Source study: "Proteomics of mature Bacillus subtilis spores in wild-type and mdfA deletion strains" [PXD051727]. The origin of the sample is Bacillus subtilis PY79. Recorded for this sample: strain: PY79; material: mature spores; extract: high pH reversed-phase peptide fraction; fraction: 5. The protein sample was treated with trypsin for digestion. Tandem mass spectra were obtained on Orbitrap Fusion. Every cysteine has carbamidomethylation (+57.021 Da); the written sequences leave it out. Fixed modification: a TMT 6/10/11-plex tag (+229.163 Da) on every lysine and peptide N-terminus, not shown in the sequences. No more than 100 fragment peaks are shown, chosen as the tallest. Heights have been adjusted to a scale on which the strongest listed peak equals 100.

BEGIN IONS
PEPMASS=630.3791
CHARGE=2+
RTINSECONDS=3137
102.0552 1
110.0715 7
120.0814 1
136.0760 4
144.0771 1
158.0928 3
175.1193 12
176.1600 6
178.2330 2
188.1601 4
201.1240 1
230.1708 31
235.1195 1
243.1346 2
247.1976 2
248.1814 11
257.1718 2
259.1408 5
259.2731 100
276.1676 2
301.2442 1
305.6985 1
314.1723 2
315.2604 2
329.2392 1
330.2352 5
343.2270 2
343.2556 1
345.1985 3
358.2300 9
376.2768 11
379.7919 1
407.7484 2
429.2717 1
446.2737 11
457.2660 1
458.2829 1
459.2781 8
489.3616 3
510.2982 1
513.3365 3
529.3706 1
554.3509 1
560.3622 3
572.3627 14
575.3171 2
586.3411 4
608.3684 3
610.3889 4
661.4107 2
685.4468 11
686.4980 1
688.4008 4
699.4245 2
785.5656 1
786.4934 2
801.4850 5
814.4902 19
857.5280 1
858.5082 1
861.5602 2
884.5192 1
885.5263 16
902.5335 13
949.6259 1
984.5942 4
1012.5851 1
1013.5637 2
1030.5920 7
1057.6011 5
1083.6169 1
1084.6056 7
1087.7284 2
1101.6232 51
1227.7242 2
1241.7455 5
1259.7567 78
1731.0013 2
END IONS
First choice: QTIIEAVTR (secure, 99%)
Molecular formula: C52[13C]4H99N14[15N]O17 | Calculated monoisotopic mass: 1258.7448 Da | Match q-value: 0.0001 | Source protein: Stage III sporulation protein AG (spoIIIAG, P49784) | Residues the ladder does not order: none
Peaks accounted for: 175.1193 y1 +R | 276.1676 y2 +T | 446.2737 y4 +AV | 575.3171 y5 +E | 688.4008 y6 +I | 801.4850 y7 +I | 902.5335 y8 +T | 358.2300 b1 +Q | 459.2781 b2 +T | 572.3627 b3 +I | 685.4468 b4 +I | 814.4902 b5 +E | 885.5263 b6 +A | 984.5942 b7 +V | 158.0928 y1-NH3 | 259.1408 y2-NH3 | 884.5192 y8-H2O | 554.3509 b3-H2O | 330.2352 a1 | 786.4934 a5 | 857.5280 a6 | 1259.7567 precursor | 314.1723 int. IEA | 457.2660 int. TIIE | 102.0552 immonium E | 230.1708 whole tag